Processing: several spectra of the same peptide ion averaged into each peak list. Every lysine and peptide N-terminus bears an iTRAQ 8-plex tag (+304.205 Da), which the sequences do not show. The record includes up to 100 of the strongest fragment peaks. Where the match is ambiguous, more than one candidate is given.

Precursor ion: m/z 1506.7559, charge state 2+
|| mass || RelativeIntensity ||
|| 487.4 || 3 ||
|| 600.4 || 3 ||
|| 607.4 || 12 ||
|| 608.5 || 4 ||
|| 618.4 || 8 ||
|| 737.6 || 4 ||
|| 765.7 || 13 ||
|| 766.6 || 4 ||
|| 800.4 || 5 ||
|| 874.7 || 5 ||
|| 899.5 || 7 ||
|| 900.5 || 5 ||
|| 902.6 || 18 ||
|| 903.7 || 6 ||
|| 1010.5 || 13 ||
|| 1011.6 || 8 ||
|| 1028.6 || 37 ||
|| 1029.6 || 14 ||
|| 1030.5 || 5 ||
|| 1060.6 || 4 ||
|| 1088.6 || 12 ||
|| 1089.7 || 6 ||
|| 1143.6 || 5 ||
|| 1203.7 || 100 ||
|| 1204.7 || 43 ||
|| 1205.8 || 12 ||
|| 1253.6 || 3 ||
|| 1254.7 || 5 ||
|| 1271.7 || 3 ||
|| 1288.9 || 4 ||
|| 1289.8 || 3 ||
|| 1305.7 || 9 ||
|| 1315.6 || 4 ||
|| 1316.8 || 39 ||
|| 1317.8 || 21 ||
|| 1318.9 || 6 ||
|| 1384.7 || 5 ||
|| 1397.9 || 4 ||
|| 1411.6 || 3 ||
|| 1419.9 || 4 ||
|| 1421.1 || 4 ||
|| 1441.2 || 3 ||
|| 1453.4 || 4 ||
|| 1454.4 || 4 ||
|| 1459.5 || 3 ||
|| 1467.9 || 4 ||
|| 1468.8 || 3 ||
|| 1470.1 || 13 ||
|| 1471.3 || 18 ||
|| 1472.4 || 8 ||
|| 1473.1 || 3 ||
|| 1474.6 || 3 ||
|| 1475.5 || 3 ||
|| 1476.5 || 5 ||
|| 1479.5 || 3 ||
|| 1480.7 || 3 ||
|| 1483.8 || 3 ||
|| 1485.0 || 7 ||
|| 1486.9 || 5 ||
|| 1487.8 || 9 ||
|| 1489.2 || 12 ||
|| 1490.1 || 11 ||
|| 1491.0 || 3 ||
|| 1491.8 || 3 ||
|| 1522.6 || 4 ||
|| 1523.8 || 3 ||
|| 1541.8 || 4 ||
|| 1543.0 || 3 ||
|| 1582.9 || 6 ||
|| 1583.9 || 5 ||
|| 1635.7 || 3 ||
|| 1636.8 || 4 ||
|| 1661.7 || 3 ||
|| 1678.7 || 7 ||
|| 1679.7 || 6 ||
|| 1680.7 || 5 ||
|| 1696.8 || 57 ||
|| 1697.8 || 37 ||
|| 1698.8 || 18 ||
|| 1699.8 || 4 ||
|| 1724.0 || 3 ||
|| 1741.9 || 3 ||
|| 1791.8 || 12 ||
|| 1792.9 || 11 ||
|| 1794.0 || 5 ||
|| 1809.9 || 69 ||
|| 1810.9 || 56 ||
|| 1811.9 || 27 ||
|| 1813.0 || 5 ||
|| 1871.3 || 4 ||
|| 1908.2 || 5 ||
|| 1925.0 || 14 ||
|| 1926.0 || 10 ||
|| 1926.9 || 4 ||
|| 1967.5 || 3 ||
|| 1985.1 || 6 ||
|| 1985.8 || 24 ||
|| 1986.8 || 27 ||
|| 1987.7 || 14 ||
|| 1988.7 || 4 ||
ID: VTLFHWDLPQSLQDEYEGFLDR (99%)
Elemental formula: C132[13C]7H202N33[15N]O41
Theoretical neutral mass: 3011.4972 Da
Explained intensity: 65%
Backbone bonds with an ion: 14 of 21
Residues the ladder does not order: V1-L3, Y16-E17, G18-R22
Assigned peaks: 487.4 = b2-H2O | 600.4 = b3-H2O | 607.4 = y5 | 608.5 = y5 13C | 618.4 = b3 | 737.6 = a4 | 765.7 = b4 | 766.6 = b4 13C | 800.4 = y13²⁺ | 874.7 = a5 | 899.5 = y7 | 900.5 = y7 13C | 902.6 = b5 | 903.7 = b5 13C | 1010.5 = y8-H2O | 1028.6 = y8 | 1029.6 = y8 13C | 1060.6 = a6 | 1088.6 = b6 | 1089.7 = b6 13C | 1143.6 = y9 | 1203.7 = b7 | 1204.7 = b7 13C | 1253.6 = y10-H2O | 1271.7 = y10 | 1288.9 = a8 | 1316.8 = b8 | 1317.8 = b8 13C | 1384.7 = y11 | 1541.8 = b10 | 1582.9 = y13-NH3 | 1583.9 = y13-NH3 13C | 1696.8 = y14 | 1697.8 = y14 13C | 1724.0 = b12-H2O | 1741.9 = b12 | 1791.8 = y15-H2O | 1792.9 = y15-H2O 13C | 1809.9 = y15 | 1810.9 = y15 13C | 1925.0 = y16 | 1926.0 = y16 13C | 1985.1 = b14

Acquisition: Species: Arabidopsis thaliana. The peptide ions were fragmented by CID. Fragment masses are of low resolution, good to about 0.5 m/z.